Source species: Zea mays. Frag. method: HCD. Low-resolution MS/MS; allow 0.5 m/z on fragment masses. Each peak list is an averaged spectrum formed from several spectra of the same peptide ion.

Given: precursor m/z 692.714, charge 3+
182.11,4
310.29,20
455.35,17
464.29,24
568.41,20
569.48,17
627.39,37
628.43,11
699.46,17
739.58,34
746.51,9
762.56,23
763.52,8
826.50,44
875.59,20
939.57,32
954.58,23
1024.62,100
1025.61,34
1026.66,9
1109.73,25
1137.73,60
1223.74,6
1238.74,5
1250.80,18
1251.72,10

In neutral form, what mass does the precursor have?
Taking the proton mass 1.00728 off the m/z and then multiplying by 3 gives 2075.120 Da.

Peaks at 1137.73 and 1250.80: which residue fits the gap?
The gap is 113.07, which matches leucine or isoleucine (L/I), residue mass 113.08.

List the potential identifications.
{"RLGQINGVDALLQAVAM(+15.99)YK": "99%"}

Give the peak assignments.
310.29,y2
455.35,b4
568.41,b5
627.39,y5
628.43,y5 13C
739.58,b7
826.50,y7
939.57,y8
1024.62,b10
1025.61,b10 13C
1109.73,a11
1137.73,b11
1238.74,y11
1250.80,b12
1251.72,b12 13C

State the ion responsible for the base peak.
The m/z 1024.62 peak is b10, meaning the first 10 residues (RLGQINGVDA), charge 1+.

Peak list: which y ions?
y2, y5, y7, y8 and y11.

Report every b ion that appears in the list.
b4, b5, b7, b10, b11 and b12.